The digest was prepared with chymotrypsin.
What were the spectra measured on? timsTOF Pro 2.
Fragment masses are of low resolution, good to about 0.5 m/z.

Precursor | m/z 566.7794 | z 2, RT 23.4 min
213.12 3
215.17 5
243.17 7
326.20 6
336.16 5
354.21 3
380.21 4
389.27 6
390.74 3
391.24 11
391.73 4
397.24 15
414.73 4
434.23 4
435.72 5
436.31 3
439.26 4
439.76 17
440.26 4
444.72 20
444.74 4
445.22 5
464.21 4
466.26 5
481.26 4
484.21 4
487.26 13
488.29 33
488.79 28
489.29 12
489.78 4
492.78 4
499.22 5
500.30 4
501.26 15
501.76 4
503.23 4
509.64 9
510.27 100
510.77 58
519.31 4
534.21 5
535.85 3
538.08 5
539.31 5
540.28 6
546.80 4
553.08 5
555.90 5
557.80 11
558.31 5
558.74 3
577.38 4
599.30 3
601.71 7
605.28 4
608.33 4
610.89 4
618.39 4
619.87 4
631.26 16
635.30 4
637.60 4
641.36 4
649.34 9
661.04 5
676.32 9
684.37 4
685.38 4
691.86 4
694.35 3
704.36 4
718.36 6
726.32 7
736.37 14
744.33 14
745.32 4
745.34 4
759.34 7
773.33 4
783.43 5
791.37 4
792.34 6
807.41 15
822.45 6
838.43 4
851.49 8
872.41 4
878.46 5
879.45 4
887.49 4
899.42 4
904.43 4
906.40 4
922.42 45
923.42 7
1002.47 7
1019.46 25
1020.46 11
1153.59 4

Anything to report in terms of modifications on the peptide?
No, nothing to report.

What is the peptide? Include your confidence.
  LPDASMEKEL (0.99)

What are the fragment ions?
243.17 [y2-H2O+], 326.20 [b3+], 389.27 [y3+], 397.24 [b4+], 466.26 [b5-H2O+], 484.21 [b5+], 510.27 [y9++], 557.80 [parent-H2O++], 631.26 [y5-H2O+], 649.34 [y5+], 718.36 [y6-H2O+], 726.32 [b7-H2O+], 736.37 [y6+], 744.33 [b7+], 745.32 [b7+ M+1], 807.41 [y7+], 872.41 [b8+], 904.43 [y8-H2O+], 922.42 [y8+], 923.42 [y8+ M+1], 1002.47 [y9-NH3+], 1019.46 [y9+], 1020.46 [y9+ M+1]

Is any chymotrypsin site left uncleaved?
Missed cleavages: none.